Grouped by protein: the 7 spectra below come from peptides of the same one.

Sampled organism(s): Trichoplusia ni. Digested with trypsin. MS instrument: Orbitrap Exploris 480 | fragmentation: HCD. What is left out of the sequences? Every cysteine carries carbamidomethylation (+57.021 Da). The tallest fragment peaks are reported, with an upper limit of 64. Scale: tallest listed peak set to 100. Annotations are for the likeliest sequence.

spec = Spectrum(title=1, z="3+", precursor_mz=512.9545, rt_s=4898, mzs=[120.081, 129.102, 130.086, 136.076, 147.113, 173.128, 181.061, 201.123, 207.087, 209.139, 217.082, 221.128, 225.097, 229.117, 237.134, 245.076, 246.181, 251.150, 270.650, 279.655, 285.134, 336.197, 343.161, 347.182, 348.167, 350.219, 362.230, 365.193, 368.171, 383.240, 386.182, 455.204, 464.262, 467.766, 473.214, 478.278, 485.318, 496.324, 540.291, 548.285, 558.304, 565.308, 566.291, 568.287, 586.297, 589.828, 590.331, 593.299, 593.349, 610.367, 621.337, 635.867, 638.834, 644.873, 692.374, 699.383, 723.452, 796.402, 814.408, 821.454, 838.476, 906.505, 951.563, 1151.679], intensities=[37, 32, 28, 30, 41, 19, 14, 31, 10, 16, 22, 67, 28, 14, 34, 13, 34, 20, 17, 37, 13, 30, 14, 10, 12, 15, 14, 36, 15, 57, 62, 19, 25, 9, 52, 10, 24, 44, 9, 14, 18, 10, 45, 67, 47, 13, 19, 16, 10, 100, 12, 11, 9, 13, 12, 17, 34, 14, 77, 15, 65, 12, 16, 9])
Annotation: y1+ at 147.113, y2+ at 246.181, y3+ at 383.240, y4+ at 496.324, y5+ at 610.367, y6+ at 723.452, y6++ at 362.230, y7+ at 838.476, y8+ at 951.563, y10+ at 1151.679, y11++ at 644.873, b3+ at 386.182, b4+ at 473.214, b5+ at 586.297, b6+ at 699.383, b7+ at 814.408, y1-H2O+ at 129.102, y1-NH3+ at 130.086, y7-NH3+ at 821.454, y8-NH3++ at 467.766, y11-H2O++ at 635.867, b3-H2O+ at 368.171, b4-H2O+ at 455.204, b5-H2O+ at 568.287, b7-H2O+ at 796.402, a2+ at 221.128, a5+ at 558.304, internal-SL-CO at 173.128, internal-SL at 201.123, internal-HS-H2O at 207.087, internal-HV-CO at 209.139, internal-HS at 225.097, internal-ID at 229.117, internal-HV at 237.134, internal-LH at 251.150, internal-FH at 285.134, internal-DIN at 343.161, internal-LHV at 350.219, internal-NLH at 365.193, internal-NLHV at 464.262, internal-INLH at 478.278, Imm-F at 120.081
ID: TFHSLIDINLHVK (99%)

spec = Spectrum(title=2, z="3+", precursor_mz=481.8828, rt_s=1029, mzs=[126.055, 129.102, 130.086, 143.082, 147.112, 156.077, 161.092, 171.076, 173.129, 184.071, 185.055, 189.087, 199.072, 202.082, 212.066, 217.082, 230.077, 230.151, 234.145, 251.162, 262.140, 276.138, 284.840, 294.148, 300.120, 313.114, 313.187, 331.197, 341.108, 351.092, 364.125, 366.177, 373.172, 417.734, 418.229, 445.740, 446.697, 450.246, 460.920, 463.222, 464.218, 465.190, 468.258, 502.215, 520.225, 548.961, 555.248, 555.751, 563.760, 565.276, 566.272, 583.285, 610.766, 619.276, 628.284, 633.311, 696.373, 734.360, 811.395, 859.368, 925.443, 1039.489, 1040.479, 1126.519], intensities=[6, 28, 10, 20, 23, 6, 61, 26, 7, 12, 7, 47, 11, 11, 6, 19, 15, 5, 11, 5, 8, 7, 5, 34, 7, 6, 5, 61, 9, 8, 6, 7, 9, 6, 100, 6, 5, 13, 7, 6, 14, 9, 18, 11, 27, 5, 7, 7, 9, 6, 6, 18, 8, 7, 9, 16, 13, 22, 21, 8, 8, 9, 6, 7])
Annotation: y1+ at 147.112, y2+ at 234.145, y3+ at 331.197, y4+ at 468.258, y5+ at 583.285, y6+ at 696.373, y7+ at 811.395, y8+ at 925.443, y8++ at 463.222, y9+ at 1039.489, y10+ at 1126.519, y10++ at 563.760, y11++ at 628.284, b2+ at 189.087, y1-H2O+ at 129.102, y1-NH3+ at 130.086, y3-H2O+ at 313.187, y4-H2O+ at 450.246, y5-H2O+ at 565.276, y10-NH3++ at 555.248, y11-H2O++ at 619.276, b2-H2O+ at 171.076, b3-H2O+ at 300.120, a2+ at 161.092, internal-SN-H2O at 184.071, internal-SE-H2O at 199.072, internal-SN at 202.082, internal-SE at 217.082, internal-ND at 230.077, internal-LDH at 366.177, y10-NH3++ M+1 at 555.751
ID: TSESNNDLDHPSK (99%)

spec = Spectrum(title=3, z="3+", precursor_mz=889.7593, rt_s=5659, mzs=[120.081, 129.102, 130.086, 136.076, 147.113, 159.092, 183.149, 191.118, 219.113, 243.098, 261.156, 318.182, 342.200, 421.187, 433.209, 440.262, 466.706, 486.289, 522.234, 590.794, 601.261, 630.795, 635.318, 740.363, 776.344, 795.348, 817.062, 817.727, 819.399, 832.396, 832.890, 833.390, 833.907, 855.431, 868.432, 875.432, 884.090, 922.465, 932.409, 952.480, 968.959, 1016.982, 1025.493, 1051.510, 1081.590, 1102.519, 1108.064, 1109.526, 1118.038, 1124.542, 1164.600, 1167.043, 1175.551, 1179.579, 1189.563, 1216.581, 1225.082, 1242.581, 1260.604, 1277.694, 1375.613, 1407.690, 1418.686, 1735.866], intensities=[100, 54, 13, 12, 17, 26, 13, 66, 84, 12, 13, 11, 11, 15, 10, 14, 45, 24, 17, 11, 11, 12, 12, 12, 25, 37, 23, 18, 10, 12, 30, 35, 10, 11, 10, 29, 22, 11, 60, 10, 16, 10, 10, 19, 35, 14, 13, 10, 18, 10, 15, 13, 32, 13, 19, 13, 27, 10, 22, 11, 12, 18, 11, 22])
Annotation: y1+ at 147.113, y2+ at 261.156, y3+ at 421.187, y4+ at 522.234, y5+ at 635.318, y6+ at 795.348, y7+ at 932.409, y7++ at 466.706, y9+ at 1102.519, y11++ at 630.795, y12+ at 1375.613, y16++ at 968.959, y17++ at 1025.493, y19++ at 1118.038, y20++ at 1175.551, y21++ at 1225.082, y21+++ at 817.062, b2+ at 219.113, b3+ at 318.182, b4+ at 433.209, b10+ at 1179.579, b12+ at 1407.690, b16+ at 1735.866, b16++ at 868.432, b18++ at 1016.982, y1-H2O+ at 129.102, y1-NH3+ at 130.086, y11-H2O+ at 1242.581, y19-NH3++ at 1109.526, y20-NH3++ at 1167.043, y21-NH3++ at 1216.581, b6-NH3+ at 601.261, a2+ at 191.118, precursor-NH3+++ at 884.090, Imm-F at 120.081, Imm-Y at 136.076
ID: FAVDNAIYREIDASAVHCLTCNK (99%)

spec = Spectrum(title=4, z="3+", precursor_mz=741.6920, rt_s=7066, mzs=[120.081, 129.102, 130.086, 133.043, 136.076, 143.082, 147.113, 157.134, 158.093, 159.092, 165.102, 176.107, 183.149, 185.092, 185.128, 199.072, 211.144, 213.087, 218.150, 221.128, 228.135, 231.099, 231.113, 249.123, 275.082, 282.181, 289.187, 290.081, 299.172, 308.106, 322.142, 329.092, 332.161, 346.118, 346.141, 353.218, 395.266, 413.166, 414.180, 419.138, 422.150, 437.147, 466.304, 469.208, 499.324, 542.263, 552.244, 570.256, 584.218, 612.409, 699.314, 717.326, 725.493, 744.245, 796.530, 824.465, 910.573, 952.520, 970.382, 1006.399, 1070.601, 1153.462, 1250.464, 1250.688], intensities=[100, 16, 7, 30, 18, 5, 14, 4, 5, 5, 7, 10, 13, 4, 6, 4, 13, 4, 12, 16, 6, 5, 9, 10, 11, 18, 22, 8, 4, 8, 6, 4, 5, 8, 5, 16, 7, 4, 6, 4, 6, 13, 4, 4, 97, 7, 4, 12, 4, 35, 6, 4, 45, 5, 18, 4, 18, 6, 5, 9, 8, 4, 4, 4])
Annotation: y1+ at 147.113, y2+ at 218.150, y3+ at 289.187, y5+ at 499.324, y6+ at 612.409, y7+ at 725.493, y8+ at 796.530, y9+ at 910.573, y10+ at 1070.601, b2+ at 249.123, b5+ at 570.256, b6+ at 717.326, b8+ at 1006.399, b9+ at 1153.462, y1-H2O+ at 129.102, y1-NH3+ at 130.086, b2-H2O+ at 231.113, b3-H2O+ at 332.161, b5-H2O+ at 552.244, b6-H2O+ at 699.314, a2+ at 221.128, a5+ at 542.263, internal-AA at 143.082, internal-AL-CO at 157.134, internal-LP-CO at 183.149, internal-AL at 185.128, internal-LP at 211.144, internal-CN at 275.082, internal-PIA at 282.181, internal-CE at 290.081, internal-NAL at 299.172, internal-FC at 308.106, internal-TGY at 322.142, internal-CNA at 346.118, internal-PIAA at 353.218, internal-ALLP at 395.266, internal-FCE-H2O at 419.138, internal-FCN at 422.150, internal-FCE at 437.147, internal-TGYF at 469.208, internal-FCEF at 584.218, Imm-F at 120.081, Imm-C(cam) at 133.043, Imm-Y at 136.076
ID: FTTGYFCEFCNALLPIAAK (99%)

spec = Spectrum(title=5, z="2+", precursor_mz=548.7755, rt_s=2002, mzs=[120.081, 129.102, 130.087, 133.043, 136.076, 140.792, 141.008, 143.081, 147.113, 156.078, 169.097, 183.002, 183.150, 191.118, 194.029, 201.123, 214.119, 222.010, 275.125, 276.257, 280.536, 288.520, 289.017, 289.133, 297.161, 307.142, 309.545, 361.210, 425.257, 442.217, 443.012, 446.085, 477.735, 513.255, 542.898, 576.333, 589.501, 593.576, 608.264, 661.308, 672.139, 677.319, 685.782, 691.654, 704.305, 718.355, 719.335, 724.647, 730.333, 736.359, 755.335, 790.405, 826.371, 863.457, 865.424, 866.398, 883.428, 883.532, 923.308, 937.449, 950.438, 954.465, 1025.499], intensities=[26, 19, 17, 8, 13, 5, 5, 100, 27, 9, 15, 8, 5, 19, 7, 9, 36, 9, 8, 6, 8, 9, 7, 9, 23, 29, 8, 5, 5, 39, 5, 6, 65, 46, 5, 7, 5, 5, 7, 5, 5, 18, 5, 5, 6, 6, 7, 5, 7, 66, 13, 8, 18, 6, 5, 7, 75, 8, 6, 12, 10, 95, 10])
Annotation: y1+ at 147.113, y2+ at 307.142, y4+ at 576.333, y5+ at 736.359, y6+ at 883.428, y6++ at 442.217, y7+ at 954.465, y7++ at 477.735, y8+ at 1025.499, y8++ at 513.255, b2+ at 143.081, b3+ at 214.119, b6+ at 677.319, b7+ at 790.405, b8+ at 950.438, y1-H2O+ at 129.102, y1-NH3+ at 130.087, y2-H2O+ at 289.133, y5-NH3+ at 719.335, y6-NH3+ at 866.398, Imm-F at 120.081, Imm-C(cam) at 133.043
ID: AAAFCRICK (99%)

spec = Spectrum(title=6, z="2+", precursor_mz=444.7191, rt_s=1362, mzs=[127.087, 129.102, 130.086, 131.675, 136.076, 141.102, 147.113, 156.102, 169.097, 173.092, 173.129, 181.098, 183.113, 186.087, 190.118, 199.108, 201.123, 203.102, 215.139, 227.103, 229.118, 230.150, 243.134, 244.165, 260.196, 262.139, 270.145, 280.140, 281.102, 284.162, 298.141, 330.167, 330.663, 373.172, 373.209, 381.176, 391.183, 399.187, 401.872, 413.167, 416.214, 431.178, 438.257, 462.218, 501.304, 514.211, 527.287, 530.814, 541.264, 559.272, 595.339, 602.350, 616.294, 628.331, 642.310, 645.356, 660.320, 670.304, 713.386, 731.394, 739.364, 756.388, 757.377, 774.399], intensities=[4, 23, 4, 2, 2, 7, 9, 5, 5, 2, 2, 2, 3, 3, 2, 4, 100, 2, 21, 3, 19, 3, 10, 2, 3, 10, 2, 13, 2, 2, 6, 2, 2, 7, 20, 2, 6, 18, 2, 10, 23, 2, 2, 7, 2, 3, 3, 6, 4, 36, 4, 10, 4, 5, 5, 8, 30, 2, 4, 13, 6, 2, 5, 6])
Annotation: y1+ at 147.113, y2+ at 262.139, y3+ at 391.183, y4+ at 462.218, y5+ at 559.272, y5++ at 280.140, y6+ at 660.320, y6++ at 330.663, b2+ at 229.118, b3+ at 330.167, y1-H2O+ at 129.102, y1-NH3+ at 130.086, y3-H2O+ at 373.172, y5-H2O+ at 541.264, y6-H2O+ at 642.310, a2+ at 201.123, internal-PA-CO at 141.102, internal-PA at 169.097, internal-TP-H2O at 181.098, internal-TP at 199.108, internal-IT at 215.139, internal-TPA at 270.145, internal-PAE at 298.141, internal-TPAE at 399.187, internal-PAED at 413.167
ID: DITPAEDK (99%)

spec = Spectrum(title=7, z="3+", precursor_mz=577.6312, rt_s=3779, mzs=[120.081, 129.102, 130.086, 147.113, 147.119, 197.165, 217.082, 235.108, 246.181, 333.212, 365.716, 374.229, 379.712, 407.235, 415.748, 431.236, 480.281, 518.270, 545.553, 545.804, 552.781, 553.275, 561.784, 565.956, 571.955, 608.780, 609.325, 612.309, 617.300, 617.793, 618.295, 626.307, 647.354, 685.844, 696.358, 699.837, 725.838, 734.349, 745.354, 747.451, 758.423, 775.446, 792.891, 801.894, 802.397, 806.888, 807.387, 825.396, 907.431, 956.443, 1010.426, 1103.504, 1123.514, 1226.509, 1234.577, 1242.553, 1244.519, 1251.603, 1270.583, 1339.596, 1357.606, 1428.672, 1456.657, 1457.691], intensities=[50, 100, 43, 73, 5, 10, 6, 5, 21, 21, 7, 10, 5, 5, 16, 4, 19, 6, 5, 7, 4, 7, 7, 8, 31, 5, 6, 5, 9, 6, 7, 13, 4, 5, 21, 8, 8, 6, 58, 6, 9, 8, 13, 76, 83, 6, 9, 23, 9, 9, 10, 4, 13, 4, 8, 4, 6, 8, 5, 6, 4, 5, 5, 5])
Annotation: y1+ at 147.113, y2+ at 246.181, y3+ at 333.212, y4+ at 480.281, y5+ at 609.325, y6+ at 696.358, y7+ at 825.396, y8+ at 956.443, y9+ at 1103.504, y12++ at 745.354, y13++ at 801.894, b6+ at 775.446, b8++ at 518.270, b9++ at 561.784, b10+ at 1251.603, b10++ at 626.307, b11++ at 699.837, b13++ at 792.891, y1-H2O+ at 129.102, y1-NH3+ at 130.086, y7-H2O+ at 807.387, b6-NH3+ at 758.423, b6-NH3++ at 379.712, b9-H2O++ at 552.781, b9-NH3++ at 553.275, b10-NH3+ at 1234.577, b10-H2O++ at 617.300, b10-NH3++ at 617.793, b12-H2O++ at 734.349, a6+ at 747.451, precursor-NH3+++ at 571.955, internal-ES at 217.082, internal-FS at 235.108, Imm-F at 120.081, b10-NH3++ M+1 at 618.295, y13++ M+1 at 802.397
ID: KLTREFMESEFSVK (99%)

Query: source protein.
Uncharacterized protein LOC113494730 (LOC113494730, A0A7E5VL01).

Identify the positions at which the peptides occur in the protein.
FTTGYFCEFCNALLPIAAK (62-80), FAVDNAIYREIDASAVHCLTCNK (157-179), DITPAEDK (235-242), TSESNNDLDHPSK (317-329), AAAFCRICK (377-385), KLTREFMESEFSVK (426-439), TFHSLIDINLHVK (478-490).

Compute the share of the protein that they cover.
Of the 582 residues in the protein, the peptides cover 99, or 17%.